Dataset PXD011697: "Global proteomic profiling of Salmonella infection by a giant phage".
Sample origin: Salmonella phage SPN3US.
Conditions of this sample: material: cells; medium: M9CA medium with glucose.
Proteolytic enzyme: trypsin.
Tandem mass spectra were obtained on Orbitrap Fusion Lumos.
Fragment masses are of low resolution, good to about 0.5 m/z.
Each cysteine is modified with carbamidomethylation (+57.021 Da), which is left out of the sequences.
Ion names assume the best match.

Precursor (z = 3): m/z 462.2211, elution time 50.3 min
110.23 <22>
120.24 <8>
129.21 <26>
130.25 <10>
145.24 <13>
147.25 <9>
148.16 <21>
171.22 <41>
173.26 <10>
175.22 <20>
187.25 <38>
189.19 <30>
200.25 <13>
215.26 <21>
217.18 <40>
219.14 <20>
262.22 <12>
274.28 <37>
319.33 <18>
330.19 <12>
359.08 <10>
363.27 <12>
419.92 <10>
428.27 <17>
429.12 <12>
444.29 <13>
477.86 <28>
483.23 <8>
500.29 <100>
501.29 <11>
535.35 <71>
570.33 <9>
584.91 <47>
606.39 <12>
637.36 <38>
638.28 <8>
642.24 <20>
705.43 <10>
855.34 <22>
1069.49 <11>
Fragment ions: 175.22 -> y1 +R, 274.28 -> y2 +V, 500.29 -> y4 +PE, 637.36 -> y5 +H, 319.33 -> y5^2, 855.34 -> y6 +W[Dioxidation], 428.27 -> y6^2, 477.86 -> y7^2 +V, 1069.49 -> y8 +D, 535.35 -> y8^2, 584.91 -> y9^2 +V, 642.24 -> y10^2 +D, 217.18 -> b2 +TD, 189.19 -> a2, 110.23 -> Imm-H, 501.29 -> y4+i, 638.28 -> y5+i
What it could be:
#1 TDVDVW[Dioxidation]HPEVR	90%
Mods: dioxidation on W6 | Formula: C60H89N17O21 | Theoretical neutral mass: 1383.6419 Da | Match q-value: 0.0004 | Residues the ladder does not order: P8-E9